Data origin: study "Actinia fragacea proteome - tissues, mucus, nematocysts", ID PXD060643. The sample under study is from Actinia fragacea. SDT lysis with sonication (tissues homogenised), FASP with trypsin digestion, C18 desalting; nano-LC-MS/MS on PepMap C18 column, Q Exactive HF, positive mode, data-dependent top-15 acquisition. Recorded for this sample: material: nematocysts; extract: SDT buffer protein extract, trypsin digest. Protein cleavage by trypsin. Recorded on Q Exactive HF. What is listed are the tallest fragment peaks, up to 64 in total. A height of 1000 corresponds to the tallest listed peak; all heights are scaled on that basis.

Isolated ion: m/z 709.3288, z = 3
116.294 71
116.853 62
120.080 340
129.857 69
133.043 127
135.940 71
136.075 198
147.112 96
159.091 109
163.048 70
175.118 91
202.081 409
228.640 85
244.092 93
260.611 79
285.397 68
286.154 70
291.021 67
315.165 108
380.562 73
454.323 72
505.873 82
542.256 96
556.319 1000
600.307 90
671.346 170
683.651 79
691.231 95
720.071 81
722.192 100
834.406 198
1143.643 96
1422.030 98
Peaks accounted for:
- 120.080: immonium F
- 133.043: immonium C(cam)
- 136.075: immonium Y
- 159.091: immonium W
- 175.118: y1
- 202.081: b2
- 244.092: int(AGD)
- 286.154: int(WV)
- 315.165: b3
- 556.319: y5
- 600.307: b5
- 671.346: b6
- 834.406: y7
Call: SNIWVAGDAAC[+57.0215]FYDPNLGR
Posterior probability: 90%
Close rivals: none found
Modifications: carbamidomethylation on C11
Elemental formula: C94H136N26O29S
Bond coverage: 7 of 18
Protein: Apoptosis-inducing factor 1, mitochondrial-like (LOC116299883, A0A6P8I7A9)
Protein positions: 447-465